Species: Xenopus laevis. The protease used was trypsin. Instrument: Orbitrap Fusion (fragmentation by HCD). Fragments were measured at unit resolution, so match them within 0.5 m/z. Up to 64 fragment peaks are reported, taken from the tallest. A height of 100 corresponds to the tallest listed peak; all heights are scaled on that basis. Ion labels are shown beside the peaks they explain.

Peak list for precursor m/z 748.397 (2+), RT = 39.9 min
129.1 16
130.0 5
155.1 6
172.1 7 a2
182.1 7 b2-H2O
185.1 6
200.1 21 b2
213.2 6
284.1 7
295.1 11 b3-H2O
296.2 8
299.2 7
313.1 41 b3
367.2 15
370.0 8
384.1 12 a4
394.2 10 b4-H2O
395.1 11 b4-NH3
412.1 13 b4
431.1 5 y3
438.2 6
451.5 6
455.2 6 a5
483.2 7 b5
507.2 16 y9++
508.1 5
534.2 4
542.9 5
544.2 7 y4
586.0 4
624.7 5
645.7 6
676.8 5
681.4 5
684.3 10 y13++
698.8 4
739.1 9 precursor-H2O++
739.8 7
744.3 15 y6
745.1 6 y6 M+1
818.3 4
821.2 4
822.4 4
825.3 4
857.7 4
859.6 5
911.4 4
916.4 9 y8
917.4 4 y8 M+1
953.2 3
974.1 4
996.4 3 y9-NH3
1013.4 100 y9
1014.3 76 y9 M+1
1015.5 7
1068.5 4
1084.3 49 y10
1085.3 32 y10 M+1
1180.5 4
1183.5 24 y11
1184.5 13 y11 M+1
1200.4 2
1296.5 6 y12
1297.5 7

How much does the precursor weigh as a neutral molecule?
Result 1494.779 Da; calc: (m/z − 1.00728) × 2.

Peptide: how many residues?
14 residues long.

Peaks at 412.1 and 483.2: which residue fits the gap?
With a residue mass of 71.0, alanine (A) matches the gap of 71.1.

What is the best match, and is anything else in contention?
QALVAPGDAEIQQR
Confidence in the match: near certain
Runners-up: none found

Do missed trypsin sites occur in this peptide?
None were missed.

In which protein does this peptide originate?
Talin-2 isoform X1 (LOC108712994, A0A8J1MTH5), residues 1236 to 1249; the same sequence is also encoded elsewhere (other genes: 3).

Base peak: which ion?
m/z 1013.4: y9, the last 9 residues (PGDAEIQQR), charge 1+.

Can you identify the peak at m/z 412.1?
m/z 412.1 = b4; the first 4 residues (QALV), charge 1+.